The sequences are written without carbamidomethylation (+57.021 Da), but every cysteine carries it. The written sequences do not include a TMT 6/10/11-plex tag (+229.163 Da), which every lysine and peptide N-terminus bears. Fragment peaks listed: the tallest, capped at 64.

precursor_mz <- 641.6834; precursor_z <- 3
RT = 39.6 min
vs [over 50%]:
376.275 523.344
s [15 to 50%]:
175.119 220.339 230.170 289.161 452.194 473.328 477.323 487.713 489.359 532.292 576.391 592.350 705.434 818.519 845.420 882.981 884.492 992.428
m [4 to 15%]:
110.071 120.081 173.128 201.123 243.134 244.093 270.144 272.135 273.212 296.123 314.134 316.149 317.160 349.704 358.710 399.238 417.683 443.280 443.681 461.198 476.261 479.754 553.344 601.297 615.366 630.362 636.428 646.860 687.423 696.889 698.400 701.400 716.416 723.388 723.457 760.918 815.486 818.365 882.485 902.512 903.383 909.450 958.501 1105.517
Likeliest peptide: CSGNEGSAIIESLK
How sure: strong, 90%
Lower-ranked matches: none
Formula: C75[13C]8H141N19[15N]2O28S
Explained intensity: 33%
Protein: CarD family transcriptional regulator (E8L03_04595, A0ABX6NCC9)
Organism: Oceanidesulfovibrio marinus
Termini: one end was not made by the enzyme
Stretches of unproven order: C1-A8
Identified fragments: 376.275 = y1; 992.428 = b8; 576.391 = y3; 230.170 = tag ion; 705.434 = y4; 818.519 = y5; 489.359 = y2; 1105.517 = b9; 687.423 = y4-H2O; 903.383 = b7-H2O

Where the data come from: The sample comes from Oceanidesulfovibrio marinus. Sample details: run type: fraction series; strain: CS1; material: cells. The digestion used trypsin. Instrument: Q Exactive Plus, HCD.